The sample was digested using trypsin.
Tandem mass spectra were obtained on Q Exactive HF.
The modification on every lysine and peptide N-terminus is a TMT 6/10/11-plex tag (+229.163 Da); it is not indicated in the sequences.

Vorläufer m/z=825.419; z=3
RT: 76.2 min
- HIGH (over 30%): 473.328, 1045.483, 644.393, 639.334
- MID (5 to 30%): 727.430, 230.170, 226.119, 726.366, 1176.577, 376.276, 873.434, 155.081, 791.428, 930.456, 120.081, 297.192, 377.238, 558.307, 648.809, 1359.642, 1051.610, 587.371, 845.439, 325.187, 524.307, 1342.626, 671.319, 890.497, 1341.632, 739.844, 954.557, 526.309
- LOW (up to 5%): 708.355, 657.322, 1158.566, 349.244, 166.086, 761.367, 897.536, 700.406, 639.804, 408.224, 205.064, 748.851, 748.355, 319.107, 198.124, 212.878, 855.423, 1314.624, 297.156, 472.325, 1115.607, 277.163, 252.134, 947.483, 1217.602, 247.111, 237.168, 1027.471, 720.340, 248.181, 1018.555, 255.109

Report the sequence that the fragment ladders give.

Neutral mass 2473.235 Da (precursor m/z 825.419, 3+).

The y ions, taken from the C-terminus, build up from water plus a proton (19.018):
y1 376.276: +357.258 = K(+229.16)
y2 473.328: +97.052 = P
y3 587.371: +114.043 = N
y4 644.393: +57.022 = G
y5 791.428: +147.035 = M(+15.99)
y6 890.497: +99.069 = V
y 1018.555: +128.058 = a gap that fits Q, or A + G (order open)
y 1115.607: +97.052 = P
Last y ion to whole peptide (MH+): 1358.64 = unidentified residues

In the b series, reading runs from the N-terminus and begins at a proton (1.007):
b1 377.238: +376.231 = F with the terminal +229.16
b2 524.307: +147.069 = F
b3 639.334: +115.027 = D
b4 726.366: +87.032 = S
b5 873.434: +147.068 = F
b6 930.456: +57.022 = G
b7 1045.483: +115.027 = D
b8 1158.566: +113.083 = L/I
b10 1359.642: +201.076 = a gap that fits N + S (order open)

Putting the steps together: FFDSFGDL[201.076 Da]P[128.058 Da]VM[Oxidation]GNPK. This is not a full sequence. Leu and Ile weigh the same, so both are written L.

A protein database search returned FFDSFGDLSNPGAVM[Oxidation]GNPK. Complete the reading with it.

Gap 201.076 -> SN (201.075)
Gap 128.058 -> GA (128.059)
Its calculated mass is 2473.235 Da, and the precursor gives 2473.235.

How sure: 0.99
Marked peaks:
376.276  y1
473.328  y2
237.168  y2^2+
587.371  y3
644.393  y4
791.428  y5
890.497  y6
1018.555  y8
1115.607  y9
558.307  y9^2+
377.238  b1
524.307  b2
639.334  b3
726.366  b4
873.434  b5
930.456  b6
1045.483  b7
1158.566  b8
1359.642  b10
727.430  y5-64
897.536  y7-64
954.557  y8-64
1051.610  y9-64
526.309  y9-64^2+
708.355  b4-18
855.423  b5-18
1027.471  b7-18
1341.632  b10-18
1342.626  b10-17
349.244  a1
845.439  a5
155.081  internal PG
205.064  internal M[Oxidation]G
226.119  internal PGA
247.111  internal VM[Oxidation]
319.107  internal M[Oxidation]GN
325.187  internal PGAV
120.081  F immonium
230.170  cleaved tag